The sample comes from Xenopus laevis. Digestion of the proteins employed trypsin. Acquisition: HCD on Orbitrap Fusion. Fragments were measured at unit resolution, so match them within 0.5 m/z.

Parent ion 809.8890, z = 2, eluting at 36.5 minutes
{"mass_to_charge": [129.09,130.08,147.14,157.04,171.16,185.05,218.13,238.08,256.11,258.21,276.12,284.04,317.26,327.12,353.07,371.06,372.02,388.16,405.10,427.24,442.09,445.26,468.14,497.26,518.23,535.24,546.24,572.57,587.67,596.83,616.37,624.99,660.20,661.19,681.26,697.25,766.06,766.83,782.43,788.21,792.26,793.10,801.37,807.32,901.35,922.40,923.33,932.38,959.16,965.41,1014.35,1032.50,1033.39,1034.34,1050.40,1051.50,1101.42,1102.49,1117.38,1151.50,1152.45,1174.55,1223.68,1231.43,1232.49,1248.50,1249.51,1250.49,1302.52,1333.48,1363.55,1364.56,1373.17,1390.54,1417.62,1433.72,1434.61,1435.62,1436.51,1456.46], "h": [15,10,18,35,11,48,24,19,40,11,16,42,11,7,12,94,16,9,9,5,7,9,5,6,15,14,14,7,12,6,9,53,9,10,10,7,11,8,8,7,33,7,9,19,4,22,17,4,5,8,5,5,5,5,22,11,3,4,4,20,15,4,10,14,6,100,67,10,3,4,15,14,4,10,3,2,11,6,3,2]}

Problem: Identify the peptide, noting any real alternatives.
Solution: SPADPTQDFNTQVAK 0.99

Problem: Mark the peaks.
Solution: 1248.50: y(11), 371.06: b(4), 1249.51: y(11) 13C, 624.99: y(11)^2+, 185.05: b(2), 256.11: b(3), 157.04: a(2), 218.13: y(2), 922.40: y(8), 1050.40: y(9), 1151.50: y(10), 807.32: y(7), 238.08: b(3)-H2O, 147.14: y(1), 372.02: b(4) 13C, 1363.55: y(12), 129.09: y(1)-H2O, 1152.45: y(10) 13C, 1364.56: y(12) 13C, 546.24: y(5), 353.07: b(4)-H2O, 1434.61: y(13), 1051.50: y(9) 13C, 317.26: y(3), 445.26: y(4), 660.20: y(6), 697.25: b(7), 1435.62: y(13) 13C, 1032.50: y(9)-H2O, 468.14: b(5), 427.24: y(4)-H2O, 1174.55: b(11), 1302.52: b(12), 1417.62: y(13)-NH3